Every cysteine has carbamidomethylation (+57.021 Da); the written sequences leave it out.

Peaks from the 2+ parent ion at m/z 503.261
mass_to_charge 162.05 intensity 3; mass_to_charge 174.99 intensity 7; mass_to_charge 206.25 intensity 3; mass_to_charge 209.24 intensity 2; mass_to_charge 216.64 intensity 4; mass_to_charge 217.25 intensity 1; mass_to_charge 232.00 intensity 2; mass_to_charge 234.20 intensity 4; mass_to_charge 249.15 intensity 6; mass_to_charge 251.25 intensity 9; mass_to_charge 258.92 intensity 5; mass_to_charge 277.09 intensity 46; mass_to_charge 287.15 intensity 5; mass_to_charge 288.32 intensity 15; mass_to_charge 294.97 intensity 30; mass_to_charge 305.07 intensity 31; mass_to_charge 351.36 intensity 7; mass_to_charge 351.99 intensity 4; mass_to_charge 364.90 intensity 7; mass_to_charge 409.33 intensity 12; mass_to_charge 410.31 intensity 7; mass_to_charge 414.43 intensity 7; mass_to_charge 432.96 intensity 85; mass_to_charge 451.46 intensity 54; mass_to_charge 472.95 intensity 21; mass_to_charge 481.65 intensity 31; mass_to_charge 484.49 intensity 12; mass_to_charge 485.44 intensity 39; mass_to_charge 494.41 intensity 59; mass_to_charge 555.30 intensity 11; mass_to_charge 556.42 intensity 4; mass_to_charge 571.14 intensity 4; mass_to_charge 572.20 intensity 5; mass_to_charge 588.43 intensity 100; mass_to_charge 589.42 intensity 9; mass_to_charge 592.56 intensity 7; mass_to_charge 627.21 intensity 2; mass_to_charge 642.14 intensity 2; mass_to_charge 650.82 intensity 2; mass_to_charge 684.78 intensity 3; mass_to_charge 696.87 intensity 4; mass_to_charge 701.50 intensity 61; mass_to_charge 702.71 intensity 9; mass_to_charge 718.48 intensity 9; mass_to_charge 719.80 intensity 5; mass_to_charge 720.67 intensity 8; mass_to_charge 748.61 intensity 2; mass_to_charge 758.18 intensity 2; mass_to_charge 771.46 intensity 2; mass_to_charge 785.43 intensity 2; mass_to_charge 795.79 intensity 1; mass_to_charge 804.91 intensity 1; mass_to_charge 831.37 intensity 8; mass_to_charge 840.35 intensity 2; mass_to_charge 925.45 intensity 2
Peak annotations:
  305.07 y3+
  555.30 y5+
  451.46 b3+
  701.50 b5+
  288.32 y3-NH3+
  494.41 precursor-H2O++
  556.42 y5+ iso1
Peptide: RFFSYGTK
P(correct): 95%
Bonds covered: 2 of 7
Protein match: 2,4-dienoyl-CoA reductase [(3E)-enoyl-CoA-producing], mitochondrial (DECR1, Q16698)
Residues: 23-30
Neutral mass: 1004.507 Da
Residues whose order the peaks leave open: R1-F3, S4-Y5, G6-K8

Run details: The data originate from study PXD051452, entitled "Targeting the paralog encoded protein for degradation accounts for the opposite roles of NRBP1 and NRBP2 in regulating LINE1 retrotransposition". The biological material was derived from Homo sapiens. The sample: strain: MCF-7; material: cells; extract: immunoprecipitate, in-gel trypsin digest. The digestion used trypsin. Fragments were measured at unit resolution, so match them within 0.5 m/z.